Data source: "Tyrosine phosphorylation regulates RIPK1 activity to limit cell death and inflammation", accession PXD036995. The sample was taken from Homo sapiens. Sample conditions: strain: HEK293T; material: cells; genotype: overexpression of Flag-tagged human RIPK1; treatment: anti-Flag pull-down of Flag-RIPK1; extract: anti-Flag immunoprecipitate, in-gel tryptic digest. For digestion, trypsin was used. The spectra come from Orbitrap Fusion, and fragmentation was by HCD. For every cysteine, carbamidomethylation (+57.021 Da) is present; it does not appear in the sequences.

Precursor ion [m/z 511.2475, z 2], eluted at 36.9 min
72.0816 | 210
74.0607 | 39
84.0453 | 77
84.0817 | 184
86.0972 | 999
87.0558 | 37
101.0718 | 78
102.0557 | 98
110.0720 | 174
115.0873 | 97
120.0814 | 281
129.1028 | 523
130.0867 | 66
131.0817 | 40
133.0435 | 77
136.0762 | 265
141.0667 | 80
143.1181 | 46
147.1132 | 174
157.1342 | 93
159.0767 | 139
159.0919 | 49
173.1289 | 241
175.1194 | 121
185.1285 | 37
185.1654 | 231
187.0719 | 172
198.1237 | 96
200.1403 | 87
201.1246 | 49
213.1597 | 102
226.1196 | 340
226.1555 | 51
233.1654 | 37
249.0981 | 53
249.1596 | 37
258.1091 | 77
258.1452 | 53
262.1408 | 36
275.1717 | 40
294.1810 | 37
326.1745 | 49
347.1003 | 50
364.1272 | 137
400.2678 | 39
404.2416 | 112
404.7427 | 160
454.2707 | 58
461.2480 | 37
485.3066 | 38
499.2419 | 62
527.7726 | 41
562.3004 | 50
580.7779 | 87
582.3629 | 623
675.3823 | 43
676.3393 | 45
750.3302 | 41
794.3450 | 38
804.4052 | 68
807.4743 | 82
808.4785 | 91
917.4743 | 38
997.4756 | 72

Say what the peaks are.
147.11 y1 +K, 275.17 y2 +Q, 461.25 y3 +W, 562.30 y4 +T, 675.38 y5 +L, 347.10 b3 +CGE, 129.10 y1-H2O, 130.09 y1-NH3, 258.15 y2-NH3, 133.04 a1, 74.06 imm. T, 84.05 imm. E-H2O, 84.08 imm. K-NH3, 86.10 imm. L/I, 101.07 imm. Q, 102.06 imm. E, 159.09 imm. W

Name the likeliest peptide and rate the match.
CGELTWQK
Probability: 0.99

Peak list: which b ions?
b3.

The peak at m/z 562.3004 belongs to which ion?
Identity of m/z 562.3004: y4 - the last 4 residues (TWQK), charge 1+.